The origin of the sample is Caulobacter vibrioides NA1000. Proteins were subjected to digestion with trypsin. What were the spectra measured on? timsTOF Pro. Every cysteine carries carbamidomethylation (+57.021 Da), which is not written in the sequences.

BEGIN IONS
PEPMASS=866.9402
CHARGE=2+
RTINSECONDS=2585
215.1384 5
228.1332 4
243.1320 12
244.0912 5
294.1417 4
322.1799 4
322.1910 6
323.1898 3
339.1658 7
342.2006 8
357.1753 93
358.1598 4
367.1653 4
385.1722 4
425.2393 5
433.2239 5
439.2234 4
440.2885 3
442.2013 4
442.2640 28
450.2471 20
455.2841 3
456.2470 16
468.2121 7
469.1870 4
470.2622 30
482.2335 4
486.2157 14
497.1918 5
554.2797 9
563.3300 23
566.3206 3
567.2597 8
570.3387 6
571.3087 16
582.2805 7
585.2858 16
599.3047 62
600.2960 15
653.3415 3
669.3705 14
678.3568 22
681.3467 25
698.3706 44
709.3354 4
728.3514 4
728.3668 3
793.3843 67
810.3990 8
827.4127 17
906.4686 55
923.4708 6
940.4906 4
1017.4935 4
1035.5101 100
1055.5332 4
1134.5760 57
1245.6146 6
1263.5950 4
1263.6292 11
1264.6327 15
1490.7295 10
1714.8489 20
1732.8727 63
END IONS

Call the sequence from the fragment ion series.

Neutral mass 1731.866 Da (precursor m/z 866.9402, 2+).

The y series is read from the C-terminus and starts from water plus a proton (19.018):
y2 322.1910: +303.1732 = tentatively F + R, order unknown
y3 450.2471: +128.0561 = Q
y4 563.3300: +113.0829 = L/I
y5 678.3568: +115.0268 = D
y6 793.3843: +115.0275 = D
y7 906.4686: +113.0843 = L/I
y8 1035.5101: +129.0415 = E
y9 1134.5760: +99.0659 = V
y10 1263.6292: +129.0532 = E
Remainder from the last y ion to MH+: 469.24 = an unassigned stretch

Here is the b series, read from the N-terminus and starting from a proton (1.007):
b2 243.1320: +242.1247 = tentatively E + L/I, or K + N, order unknown
b3 357.1753: +114.0433 = N
b4 470.2622: +113.0869 = L/I
b5 599.3047: +129.0425 = E
b6 698.3706: +99.0659 = V
b7 827.4127: +129.0421 = E
b8 940.4906: +113.0779 = L/I
b9 1055.5332: +115.0426 = D

What the steps support is [gap 242.1247]NLEVELDDLQ[gap 303.1732]; they leave the rest open. L is written for L/I.

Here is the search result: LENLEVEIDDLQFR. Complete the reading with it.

The gap of 242.1247 is LE, calculated 242.127.
The gap of 303.1732 is FR, calculated 303.170.
Calculated mass 1731.868 Da; observed 1731.866 Da.

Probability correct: 99%
Fragment annotation: a2 = 215.1384, NL internal = 228.1332, b2 = 243.1320, EN internal = 244.0912, y2 = 322.1910, b3-H2O = 339.1658, LEV internal = 342.2006, b3 = 357.1753, EVE internal = 358.1598, y3-NH3 = 433.2239, a4 = 442.2640, y3 = 450.2471, NLEV internal = 456.2470, b4 = 470.2622, ENLE internal = 486.2157, y4 = 563.3300, a5 = 571.3087, b5-NH3 = 582.2805, b5 = 599.3047, y5 = 678.3568, b6-NH3 = 681.3467, b6 = 698.3706, y6 = 793.3843, y13++ = 810.3990, b7 = 827.4127, y7 = 906.4686, b8-NH3 = 923.4708, b8 = 940.4906, y8-H2O = 1017.4935, y8 = 1035.5101, b9 = 1055.5332, y9 = 1134.5760, y10-H2O = 1245.6146, y10 = 1263.6292, y10 13C = 1264.6327, y12 = 1490.7295, precursor = 1732.8727